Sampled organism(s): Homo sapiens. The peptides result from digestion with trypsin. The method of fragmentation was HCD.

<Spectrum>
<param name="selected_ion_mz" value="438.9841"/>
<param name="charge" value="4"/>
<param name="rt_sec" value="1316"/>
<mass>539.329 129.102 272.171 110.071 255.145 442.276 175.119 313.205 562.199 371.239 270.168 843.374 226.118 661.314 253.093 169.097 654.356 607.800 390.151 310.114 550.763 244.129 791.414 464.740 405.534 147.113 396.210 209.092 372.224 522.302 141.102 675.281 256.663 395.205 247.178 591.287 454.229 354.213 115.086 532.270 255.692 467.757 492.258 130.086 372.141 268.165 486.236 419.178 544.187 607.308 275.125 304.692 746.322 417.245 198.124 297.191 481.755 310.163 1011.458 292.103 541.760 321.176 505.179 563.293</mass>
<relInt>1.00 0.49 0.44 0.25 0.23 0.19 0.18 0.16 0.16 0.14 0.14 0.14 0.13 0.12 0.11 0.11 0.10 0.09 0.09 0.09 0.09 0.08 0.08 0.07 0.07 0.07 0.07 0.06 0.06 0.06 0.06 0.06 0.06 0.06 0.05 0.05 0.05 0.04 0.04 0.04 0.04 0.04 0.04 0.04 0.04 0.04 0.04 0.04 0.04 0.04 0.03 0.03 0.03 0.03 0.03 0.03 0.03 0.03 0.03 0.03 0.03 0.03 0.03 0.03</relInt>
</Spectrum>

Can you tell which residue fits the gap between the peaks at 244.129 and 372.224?
The two peaks differ by 128.095; this matches lysine (K), residue mass 128.095.

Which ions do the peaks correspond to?
y(1) +R	175.119
y(2) +P	272.171
y(3) +V	371.239
y(4) +A	442.276
y(5) +P	539.329
y(5)++	270.168
y(6) +D	654.356
y(7) +H	791.414
y(7)++	396.210
y(8)++ +H	464.740
y(8)+++	310.163
y(10)++ +GN[Deamidated]	550.763
y(11)++ +L	607.308
b(2) +DK	244.129
b(3) +K	372.224
b(9)++	481.755
b(11)++ +HD	607.800
b(11)+++	405.534
y(2)-NH3	255.145
y(10)-H2O++	541.760
b(2)-H2O	226.118
b(3)-H2O	354.213
b(5)-H2O	522.302
internal PA-CO	141.102
internal PA	169.097
internal N[Deamidated]H	253.093
internal PAV	268.165
internal HH	275.125
internal KPA	297.191
internal GN[Deamidated]H	310.114
internal N[Deamidated]HH	390.151
internal PALGN[Deamidated]	454.229
internal N[Deamidated]HHD	505.179
internal PALGN[Deamidated]H	591.287
imm. H	110.071

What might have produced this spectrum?
DKKPALGN[Deamidated]HHDPAVPR [near certain, 98%]

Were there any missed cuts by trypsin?
1, on the C-terminal side of K2.

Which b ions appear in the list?
b2, b3, b9 and b11.

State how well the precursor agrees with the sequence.
By calculation the m/z is 438.9840, which means an error of +0.3 ppm.